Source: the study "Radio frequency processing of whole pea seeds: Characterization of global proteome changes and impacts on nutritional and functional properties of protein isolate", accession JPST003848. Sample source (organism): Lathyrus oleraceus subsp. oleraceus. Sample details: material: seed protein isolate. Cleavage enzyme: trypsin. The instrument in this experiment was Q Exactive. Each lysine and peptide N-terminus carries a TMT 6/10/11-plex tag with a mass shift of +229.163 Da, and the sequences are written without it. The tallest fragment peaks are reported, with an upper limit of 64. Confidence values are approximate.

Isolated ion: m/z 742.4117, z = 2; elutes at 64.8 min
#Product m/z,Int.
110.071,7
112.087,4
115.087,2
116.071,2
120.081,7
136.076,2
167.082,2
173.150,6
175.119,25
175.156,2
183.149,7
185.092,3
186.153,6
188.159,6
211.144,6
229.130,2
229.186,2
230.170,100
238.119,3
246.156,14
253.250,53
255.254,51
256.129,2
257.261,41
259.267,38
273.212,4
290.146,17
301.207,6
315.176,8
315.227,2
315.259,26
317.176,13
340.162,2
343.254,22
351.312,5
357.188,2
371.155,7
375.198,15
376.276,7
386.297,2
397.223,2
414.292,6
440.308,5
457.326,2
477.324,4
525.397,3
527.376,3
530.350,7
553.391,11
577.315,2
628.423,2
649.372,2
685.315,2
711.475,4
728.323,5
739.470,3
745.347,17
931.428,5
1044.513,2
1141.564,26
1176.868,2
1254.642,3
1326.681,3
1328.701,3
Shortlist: {"LPLWPSADEAR": 0.99}
Modified residues: only the fixed ones
Elemental formula: C65[13C]4H107N16[15N]O19
Precursor mass error: +3.7 ppm
Matched intensity: 47%
Neutral mass: 1482.809 Da
Peak assignments:
175.119: y1
246.156: y2
375.198: y3
745.347: y7
931.428: y8
1044.513: y9
1141.564: y10
343.254: b1
440.308: b2
553.391: b3
739.470: b4
229.130: y2-NH3
357.188: y3-H2O
728.323: y7-NH3
315.259: a1
525.397: a3
711.475: a4
238.119: internal PSA-H2O
256.129: internal PSA
371.155: internal PSAD
397.223: internal PLW
112.087: R-NH3 immonium
230.170: whole tag